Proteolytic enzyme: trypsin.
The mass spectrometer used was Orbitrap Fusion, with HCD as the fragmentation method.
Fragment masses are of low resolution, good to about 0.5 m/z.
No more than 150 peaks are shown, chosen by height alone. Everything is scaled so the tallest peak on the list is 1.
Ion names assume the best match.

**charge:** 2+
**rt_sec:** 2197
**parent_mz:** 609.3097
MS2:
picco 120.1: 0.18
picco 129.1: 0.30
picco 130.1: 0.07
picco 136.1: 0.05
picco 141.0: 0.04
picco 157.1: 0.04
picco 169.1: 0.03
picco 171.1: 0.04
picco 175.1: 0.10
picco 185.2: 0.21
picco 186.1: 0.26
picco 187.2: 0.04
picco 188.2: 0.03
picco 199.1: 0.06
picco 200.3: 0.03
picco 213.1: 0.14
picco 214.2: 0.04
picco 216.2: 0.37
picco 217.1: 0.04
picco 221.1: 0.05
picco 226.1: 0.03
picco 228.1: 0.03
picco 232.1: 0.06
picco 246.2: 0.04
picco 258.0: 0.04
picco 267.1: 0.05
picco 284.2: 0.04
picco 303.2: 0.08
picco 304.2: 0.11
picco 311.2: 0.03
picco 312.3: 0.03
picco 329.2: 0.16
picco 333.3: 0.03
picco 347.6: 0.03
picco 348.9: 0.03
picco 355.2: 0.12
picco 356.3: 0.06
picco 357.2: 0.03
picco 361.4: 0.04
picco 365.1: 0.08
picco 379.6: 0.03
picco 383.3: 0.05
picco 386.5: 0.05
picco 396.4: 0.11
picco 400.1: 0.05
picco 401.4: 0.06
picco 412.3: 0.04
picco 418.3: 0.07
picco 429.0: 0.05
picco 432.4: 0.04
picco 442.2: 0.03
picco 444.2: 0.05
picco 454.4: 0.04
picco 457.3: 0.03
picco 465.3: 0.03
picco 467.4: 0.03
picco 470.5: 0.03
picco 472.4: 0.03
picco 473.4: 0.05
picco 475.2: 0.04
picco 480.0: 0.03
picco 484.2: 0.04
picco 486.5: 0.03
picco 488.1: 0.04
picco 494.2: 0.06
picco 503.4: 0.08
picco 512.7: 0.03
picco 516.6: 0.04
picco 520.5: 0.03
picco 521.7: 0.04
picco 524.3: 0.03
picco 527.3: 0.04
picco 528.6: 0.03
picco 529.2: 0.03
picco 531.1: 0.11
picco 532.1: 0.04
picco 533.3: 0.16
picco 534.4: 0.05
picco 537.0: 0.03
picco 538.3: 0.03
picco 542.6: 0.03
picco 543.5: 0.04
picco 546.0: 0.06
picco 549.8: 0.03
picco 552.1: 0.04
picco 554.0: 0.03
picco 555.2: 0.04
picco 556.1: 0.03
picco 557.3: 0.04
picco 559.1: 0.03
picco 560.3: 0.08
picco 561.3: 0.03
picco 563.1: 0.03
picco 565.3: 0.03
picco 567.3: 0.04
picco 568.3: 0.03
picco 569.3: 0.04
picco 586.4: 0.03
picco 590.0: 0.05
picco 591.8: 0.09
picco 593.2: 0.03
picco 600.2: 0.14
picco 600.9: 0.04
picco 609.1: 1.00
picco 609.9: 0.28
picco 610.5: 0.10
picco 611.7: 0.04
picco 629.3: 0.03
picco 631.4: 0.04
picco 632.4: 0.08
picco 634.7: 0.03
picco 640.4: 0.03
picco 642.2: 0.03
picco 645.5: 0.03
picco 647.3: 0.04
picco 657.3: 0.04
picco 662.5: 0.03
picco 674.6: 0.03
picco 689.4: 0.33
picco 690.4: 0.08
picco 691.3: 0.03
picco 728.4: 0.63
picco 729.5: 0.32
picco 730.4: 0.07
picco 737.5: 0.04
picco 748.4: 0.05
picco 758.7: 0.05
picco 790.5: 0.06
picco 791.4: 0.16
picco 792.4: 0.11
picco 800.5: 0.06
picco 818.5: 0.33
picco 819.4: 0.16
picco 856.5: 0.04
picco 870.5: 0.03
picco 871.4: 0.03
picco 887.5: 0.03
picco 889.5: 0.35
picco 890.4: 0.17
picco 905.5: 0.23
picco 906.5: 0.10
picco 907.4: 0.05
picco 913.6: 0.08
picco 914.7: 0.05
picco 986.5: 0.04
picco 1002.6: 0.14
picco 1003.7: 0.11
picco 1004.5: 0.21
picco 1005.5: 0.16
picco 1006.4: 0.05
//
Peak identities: y1 = 175.1, y2 = 303.2, y4 = 533.3, y5 = 632.4, y6 = 689.4, y7 = 818.5, y8 = 889.5, y9 = 1002.6, b2 = 216.2, b3 = 329.2, b4 = 400.1, b5 = 529.2, b6 = 586.4, b2-NH3 = 199.1, b3-H2O = 311.2, b4-NH3 = 383.3, b6-NH3 = 569.3, y4 M+1 = 534.4, y6 M+1 = 690.4, y7 M+1 = 819.4, y8 M+1 = 890.4, y9 M+1 = 1003.7
Likeliest peptide: TNLAEGVTEQR (high)
Modifications: none
Matched intensity: 24%
Termini: one end was not made by the enzyme
Order not shown by the fragments: T1-N2, T8-E9